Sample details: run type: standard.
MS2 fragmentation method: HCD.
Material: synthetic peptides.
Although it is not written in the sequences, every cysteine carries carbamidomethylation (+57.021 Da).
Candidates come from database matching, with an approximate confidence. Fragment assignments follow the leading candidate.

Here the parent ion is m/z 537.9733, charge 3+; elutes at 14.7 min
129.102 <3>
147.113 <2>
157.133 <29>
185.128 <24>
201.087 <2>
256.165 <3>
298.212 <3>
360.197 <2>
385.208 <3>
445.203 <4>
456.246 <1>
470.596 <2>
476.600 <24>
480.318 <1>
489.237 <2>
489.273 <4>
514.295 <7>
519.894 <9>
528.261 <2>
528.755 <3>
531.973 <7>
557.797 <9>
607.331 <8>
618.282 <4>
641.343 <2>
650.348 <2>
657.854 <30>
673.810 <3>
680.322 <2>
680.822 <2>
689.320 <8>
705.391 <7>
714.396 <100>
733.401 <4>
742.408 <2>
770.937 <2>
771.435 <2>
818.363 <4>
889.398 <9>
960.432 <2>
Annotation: y1-H2O (129.102); y1 (147.113); a2 (157.133); b2 (185.128); b3 (298.212); y12 3+ (476.600); b5-H2O (480.318); y13 3+ (514.295); precursor-H2O 3+ (531.973); y9 2+ (557.797); y10 2+ (607.331); y11 2+ (657.854); y12-H2O 2+ (705.391); y12 2+ (714.396); b13 2+ (733.401); y13 2+ (770.937); y13 2+ isotope (771.435)
Plausible peptides: {"AILTVHHRIHTGEK": "secure, 99%"}
Molecular formula: C71H118N24O19; Monoisotopic mass: 1610.9005 Da; Share of listed intensity explained: 78%; Bond coverage: 6 of 13